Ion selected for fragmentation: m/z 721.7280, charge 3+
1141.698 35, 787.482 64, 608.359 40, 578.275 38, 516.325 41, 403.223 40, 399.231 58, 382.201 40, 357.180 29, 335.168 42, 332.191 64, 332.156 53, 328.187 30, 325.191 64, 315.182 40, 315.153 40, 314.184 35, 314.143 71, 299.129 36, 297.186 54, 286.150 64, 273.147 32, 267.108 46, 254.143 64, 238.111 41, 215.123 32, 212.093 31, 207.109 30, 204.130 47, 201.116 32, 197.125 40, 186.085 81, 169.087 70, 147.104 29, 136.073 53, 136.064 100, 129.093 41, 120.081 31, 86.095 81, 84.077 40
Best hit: AGGAGIPAYYTPTGVGTLIAQGK
Estimated probability: 0.90
PTMs: none; Chemical formula: C98H155N25O30; Calculated monoisotopic mass: 2162.1372 Da; Mass error: +11.5 ppm; Bonds covered: 8 of 22; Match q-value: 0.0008; Order not fixed by the main ion series: A1-G3, A4-G5, I6-T11, P12-V15, G16-L18, G22-K23
Peaks accounted for:
86.095	imm. L/I
186.085	b_3
314.143	b_5
286.150	a_5
332.191	y_3
787.482	y_8
332.156	internal PAY
136.073	imm. Y
204.130	y_2
516.325	y_5
315.153	y_3-NH3
403.223	y_4
1141.698	y_12
314.184	y_3-H2O
357.180	internal TPTG

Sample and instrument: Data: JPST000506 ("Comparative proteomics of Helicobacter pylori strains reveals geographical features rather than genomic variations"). Conditions of this sample: organism: Helicobacter pylori. The protease here was trypsin.